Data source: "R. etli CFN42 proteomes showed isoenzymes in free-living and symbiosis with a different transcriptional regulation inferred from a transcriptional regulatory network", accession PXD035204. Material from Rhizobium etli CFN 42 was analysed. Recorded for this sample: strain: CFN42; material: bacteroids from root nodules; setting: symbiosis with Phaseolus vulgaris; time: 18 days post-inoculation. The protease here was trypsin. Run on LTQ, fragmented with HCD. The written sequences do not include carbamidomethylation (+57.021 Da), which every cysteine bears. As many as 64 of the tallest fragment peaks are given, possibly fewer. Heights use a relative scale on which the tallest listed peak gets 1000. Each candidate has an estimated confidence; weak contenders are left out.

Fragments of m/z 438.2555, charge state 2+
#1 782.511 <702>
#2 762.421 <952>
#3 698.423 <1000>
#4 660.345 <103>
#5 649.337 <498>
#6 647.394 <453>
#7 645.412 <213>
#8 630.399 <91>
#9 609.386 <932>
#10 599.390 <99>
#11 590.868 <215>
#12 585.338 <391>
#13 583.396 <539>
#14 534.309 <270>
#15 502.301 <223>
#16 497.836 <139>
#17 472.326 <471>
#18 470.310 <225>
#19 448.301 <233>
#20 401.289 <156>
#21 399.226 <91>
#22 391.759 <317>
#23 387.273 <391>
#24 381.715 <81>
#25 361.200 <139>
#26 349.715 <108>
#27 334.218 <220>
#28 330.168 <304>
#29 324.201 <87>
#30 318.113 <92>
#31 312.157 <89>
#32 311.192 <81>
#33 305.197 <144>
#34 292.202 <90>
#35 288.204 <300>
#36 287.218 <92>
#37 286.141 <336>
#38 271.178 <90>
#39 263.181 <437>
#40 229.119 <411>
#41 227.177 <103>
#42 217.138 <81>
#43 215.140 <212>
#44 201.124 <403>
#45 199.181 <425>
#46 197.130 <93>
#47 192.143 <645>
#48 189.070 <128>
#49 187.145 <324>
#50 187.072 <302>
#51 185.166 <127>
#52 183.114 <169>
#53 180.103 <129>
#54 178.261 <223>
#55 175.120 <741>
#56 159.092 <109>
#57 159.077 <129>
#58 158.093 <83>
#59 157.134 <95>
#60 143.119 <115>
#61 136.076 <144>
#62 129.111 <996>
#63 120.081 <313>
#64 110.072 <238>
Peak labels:
- 175.120: y1
- 288.204: y2
- 387.273: y3
- 534.309: y4
- 647.394: y5
- 324.201: y5++
- 762.421: y6
- 381.715: y6++
- 229.119: b2
- 158.093: y1-NH3
- 271.178: y2-NH3
- 470.310: y4-CH4SO
- 583.396: y5-CH4SO
- 292.202: y5-CH4SO++
- 698.423: y6-CH4SO
- 349.715: y6-CH4SO++
- 201.124: a2
Putative peptide: IDLM[Oxidation]VLR
Probability: 85%
Next best: LLM[Oxidation]DVIR, 10%
More than one peptide fits the precursor and some of the fragments.
Formula: C38H70N10O11S
Monoisotopic mass: 874.4946 Da
Precursor error: +2.1 ppm
Share of listed intensity explained: 34%
From protein: Hypothetical conserved protein (RHE_CH01545, Q2K9Y8)
Precursor neutral mass: 874.496 Da
Residues the ladder does not order: none